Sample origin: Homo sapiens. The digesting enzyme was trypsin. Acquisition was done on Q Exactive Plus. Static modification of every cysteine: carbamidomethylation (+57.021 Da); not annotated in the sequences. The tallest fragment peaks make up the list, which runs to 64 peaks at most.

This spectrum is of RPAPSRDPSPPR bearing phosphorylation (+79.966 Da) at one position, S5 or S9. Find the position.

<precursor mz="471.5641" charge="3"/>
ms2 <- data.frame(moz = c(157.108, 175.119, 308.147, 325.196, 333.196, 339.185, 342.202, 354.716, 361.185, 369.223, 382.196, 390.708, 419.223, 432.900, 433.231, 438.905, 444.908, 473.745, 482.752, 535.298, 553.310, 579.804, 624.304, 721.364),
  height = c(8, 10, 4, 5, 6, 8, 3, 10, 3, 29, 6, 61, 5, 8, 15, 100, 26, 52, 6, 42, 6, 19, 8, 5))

The evidence from b6(2+) at 333.196 and b7(2+) at 390.708 fits S9 and not S5. The modification is located at S9, i.e. RPAPSRDPS[Phospho]PPR.

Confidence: 99%
Annotated peaks: 157.11 y1-18; 175.12 y1; 325.20 b3; 333.20 b6(2+); 369.22 y3; 382.20 b7-17(2+); 390.71 b7(2+); 438.91 prec-98(3+); 473.75 b9-98(2+); 535.30 y5-98; 579.80 y11-98(2+); 624.30 int. PAPSRD